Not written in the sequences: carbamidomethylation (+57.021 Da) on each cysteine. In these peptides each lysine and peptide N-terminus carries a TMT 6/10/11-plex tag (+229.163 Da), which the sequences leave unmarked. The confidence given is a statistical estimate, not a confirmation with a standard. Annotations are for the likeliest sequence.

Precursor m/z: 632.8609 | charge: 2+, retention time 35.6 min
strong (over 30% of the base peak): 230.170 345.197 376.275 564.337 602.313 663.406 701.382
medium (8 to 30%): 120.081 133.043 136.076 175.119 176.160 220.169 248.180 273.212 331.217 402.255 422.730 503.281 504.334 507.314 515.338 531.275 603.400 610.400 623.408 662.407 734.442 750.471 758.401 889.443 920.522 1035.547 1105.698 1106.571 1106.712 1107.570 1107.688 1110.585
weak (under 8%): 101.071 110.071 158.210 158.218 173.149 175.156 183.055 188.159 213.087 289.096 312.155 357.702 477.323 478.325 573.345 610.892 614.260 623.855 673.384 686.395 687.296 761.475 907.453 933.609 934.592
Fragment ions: y1 +K at 376.275; y2 +M at 507.314; y3 +G at 564.337; y4 +V at 663.406; y5 +A at 734.442; y6 +W at 920.522; b1 +D at 345.197; b2 +W at 531.275; b3 +A at 602.313; b4 +V at 701.382; b5 +G at 758.401; b6 +M at 889.443; a2 at 503.281; a4 at 673.384; prec-H2O++ at 623.855; whole tag at 230.170
Best candidate: DWAVGMK
How sure: very strong, 99%
Modified residues: only the fixed ones
Chemical formula: C52[13C]8H95N11[15N]2O14S
Monoisotopic mass: 1263.7051 Da
Precursor error: +1.7 ppm
Observed mass: 1263.707 Da
Likely interfering peptide: TALFVQK/2 at m/z 632.91, with b2 at 402.255; y2 at 504.334; b3 at 515.338; y3 at 603.400; b4 at 662.407; y4 at 750.471; b5 at 761.475; y6 at 934.592

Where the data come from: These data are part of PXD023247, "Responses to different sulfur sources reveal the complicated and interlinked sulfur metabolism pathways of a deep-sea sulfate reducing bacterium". The sample was prepared from Oceanidesulfovibrio marinus. The sample: run type: fraction series; strain: CS1; material: cells. Proteolysis: trypsin. The fragmentation method was HCD, and the measurements were made on Q Exactive Plus.